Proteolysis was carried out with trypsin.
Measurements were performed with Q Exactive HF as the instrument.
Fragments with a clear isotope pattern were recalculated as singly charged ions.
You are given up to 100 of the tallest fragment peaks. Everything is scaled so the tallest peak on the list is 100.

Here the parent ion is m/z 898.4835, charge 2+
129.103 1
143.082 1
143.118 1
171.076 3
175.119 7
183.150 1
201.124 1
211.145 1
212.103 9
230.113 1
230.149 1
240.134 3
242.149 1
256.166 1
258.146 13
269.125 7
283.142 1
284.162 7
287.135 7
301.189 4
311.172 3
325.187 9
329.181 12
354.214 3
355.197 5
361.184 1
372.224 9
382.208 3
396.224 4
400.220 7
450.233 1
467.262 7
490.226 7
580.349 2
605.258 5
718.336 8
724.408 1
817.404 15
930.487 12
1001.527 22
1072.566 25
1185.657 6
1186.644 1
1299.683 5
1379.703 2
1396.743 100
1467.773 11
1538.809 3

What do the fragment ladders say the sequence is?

A neutral mass of 1794.952 Da follows from the precursor at m/z 898.4835 with charge 2+.

y series from the C-terminal end, starting value H2O + H+ (19.018):
y1 175.119: +156.101 = R
y(n) 361.184: +186.065 = perhaps W, or A + D, or E + G (order unknown)
y(n) 490.226: +129.042 = E
y(n) 605.258: +115.032 = D
y(n) 718.336: +113.078 = L/I
y(n) 817.404: +99.068 = V
y(n) 930.487: +113.083 = L/I
y(n) 1001.527: +71.040 = A
y(n) 1072.566: +71.039 = A
y(n) 1185.657: +113.091 = L/I
y(n) 1299.683: +114.026 = N
y(n) 1396.743: +97.060 = P
y(n) 1467.773: +71.030 = A
y(n) 1538.809: +71.036 = A
From the last y ion to the whole peptide (MH+): 257.15 = perhaps E + K, or R + T (order unknown)

b series (read from the N-terminus; start 1.007, a proton):
b(n) 258.146: +257.139 = perhaps E + K, or R + T (order unknown)
b(n) 329.181: +71.035 = A
b(n) 400.220: +71.039 = A
b(n) 724.408: +324.188 = an unread stretch

That gives <gap 257.139>AAPNLAALVLDE<gap 186.065>R; these steps do not settle the rest. Leu and Ile weigh the same, so both are written L.

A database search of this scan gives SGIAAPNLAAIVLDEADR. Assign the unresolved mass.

SGI accounts for the 257.139 gap (calc. 257.138).
AD accounts for the 186.065 gap (calc. 186.064).
The peptide's calculated mass is 1794.948 Da.

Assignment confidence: confident, 99%
Assigned peaks: 143.082 internal AA | 175.119 y1 | 212.103 internal PN | 230.149 a3 | 240.134 b3-H2O | 242.149 internal GIA | 256.166 internal IAA | 258.146 b3 | 283.142 internal APN | 301.189 a4 | 311.172 b4-H2O | 325.187 internal PNL | 329.181 b4 | 361.184 y3 | 372.224 a5 | 382.208 b5-H2O | 396.224 internal APNL | 400.220 b5 | 467.262 internal PNLAA | 490.226 y4 | 580.349 internal PNLAAI | 605.258 y5 | 718.336 y6 | 724.408 b8 | 817.404 y7 | 930.487 y8 | 1001.527 y9 | 1072.566 y10 | 1185.657 y11 | 1299.683 y12 | 1379.703 y13-NH3 | 1396.743 y13 | 1467.773 y14 | 1538.809 y15